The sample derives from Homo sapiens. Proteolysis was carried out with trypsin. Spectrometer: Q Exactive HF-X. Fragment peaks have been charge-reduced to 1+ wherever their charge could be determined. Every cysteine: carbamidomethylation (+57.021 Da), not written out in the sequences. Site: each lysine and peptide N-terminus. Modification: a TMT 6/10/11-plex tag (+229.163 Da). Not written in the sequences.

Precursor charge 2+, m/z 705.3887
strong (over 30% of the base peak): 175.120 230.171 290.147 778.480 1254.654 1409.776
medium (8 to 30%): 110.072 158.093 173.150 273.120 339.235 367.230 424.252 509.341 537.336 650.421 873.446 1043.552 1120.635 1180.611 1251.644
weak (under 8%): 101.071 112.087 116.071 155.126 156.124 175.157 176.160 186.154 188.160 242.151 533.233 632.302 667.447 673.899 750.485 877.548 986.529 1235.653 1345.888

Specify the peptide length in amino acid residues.
It contains 11 residues.

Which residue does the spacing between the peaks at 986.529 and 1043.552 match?
A residue mass of 57.021, that of glycine (G), matches the observed gap of 57.023.

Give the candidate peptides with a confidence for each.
{"HGILQVAGDDR": "confident"}

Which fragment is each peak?
tag ion 230.171; y2 290.147; prec 1409.776; y1 175.120; b5 778.480; y10 1043.552; b1 367.230; b3 537.336; b2 424.252; b4 650.421; a1 339.235; immonium H 110.072; y8 873.446; a3 509.341; b9 1120.635; y2-NH3 273.120; y1-NH3 158.093; b6 877.548; int. LQ 242.151; b10 1235.653; immonium R-NH3 112.087; y9 986.529; y5 533.233; y6 632.302; a5 750.485; immonium Q 101.071

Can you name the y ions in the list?
y1, y2, y5, y6, y8, y9 and y10.

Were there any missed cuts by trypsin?
Count: 0.

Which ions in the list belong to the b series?
b1, b2, b3, b4, b5, b6, b9 and b10.

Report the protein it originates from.
Rho GTPase-activating protein 8 (ARHGAP8, P85298), residues 20 to 30.